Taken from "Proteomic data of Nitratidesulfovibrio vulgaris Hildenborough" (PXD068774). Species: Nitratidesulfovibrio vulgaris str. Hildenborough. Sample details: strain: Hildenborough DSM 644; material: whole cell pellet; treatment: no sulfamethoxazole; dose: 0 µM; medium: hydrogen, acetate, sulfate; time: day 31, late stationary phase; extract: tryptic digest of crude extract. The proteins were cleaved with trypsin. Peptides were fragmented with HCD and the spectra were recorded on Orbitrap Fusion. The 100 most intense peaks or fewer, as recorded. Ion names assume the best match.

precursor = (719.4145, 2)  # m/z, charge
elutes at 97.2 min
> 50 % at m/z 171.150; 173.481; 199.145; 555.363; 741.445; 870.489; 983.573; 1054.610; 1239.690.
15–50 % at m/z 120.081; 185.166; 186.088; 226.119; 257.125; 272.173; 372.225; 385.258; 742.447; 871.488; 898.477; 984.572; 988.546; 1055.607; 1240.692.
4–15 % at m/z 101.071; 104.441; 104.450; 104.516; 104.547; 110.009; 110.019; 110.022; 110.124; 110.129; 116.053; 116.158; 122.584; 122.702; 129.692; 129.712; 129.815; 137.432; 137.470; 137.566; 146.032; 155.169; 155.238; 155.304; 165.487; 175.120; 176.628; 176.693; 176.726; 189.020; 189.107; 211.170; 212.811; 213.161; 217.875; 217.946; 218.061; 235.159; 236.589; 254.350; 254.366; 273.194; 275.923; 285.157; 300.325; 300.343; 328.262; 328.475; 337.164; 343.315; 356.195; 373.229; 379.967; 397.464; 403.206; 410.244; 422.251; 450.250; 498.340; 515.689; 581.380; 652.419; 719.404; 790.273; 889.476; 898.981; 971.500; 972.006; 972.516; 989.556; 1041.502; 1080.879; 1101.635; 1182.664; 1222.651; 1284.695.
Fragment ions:
mz,ion
101.071,imm(Q)
171.150,a2
175.120,y1
186.088,int GQ
199.145,b2
257.125,int GQA
272.173,y2
285.157,int VGQ
356.195,int VGQA
385.258,y3
498.340,y4
555.363,y5
741.445,y6
742.447,y6 iso1
870.489,y7
871.488,y7 iso1
983.573,y8
984.572,y8 iso1
1054.610,y9
1055.607,y9 iso1
1182.664,y10
1239.690,y11
1240.692,y11 iso1
Likeliest peptide: VVGQALEWGIIPR (prob. 0.99)
Elemental formula: C67H108N18O17
Theoretical neutral mass: 1436.8140 Da
Share of listed intensity explained: 60%
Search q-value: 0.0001
From protein: HMGL-like domain protein (DVU_0398, Q72F17)
Residues: 170-182
Protein's organism: Nitratidesulfovibrio vulgaris
Neutral mass: 1436.814 Da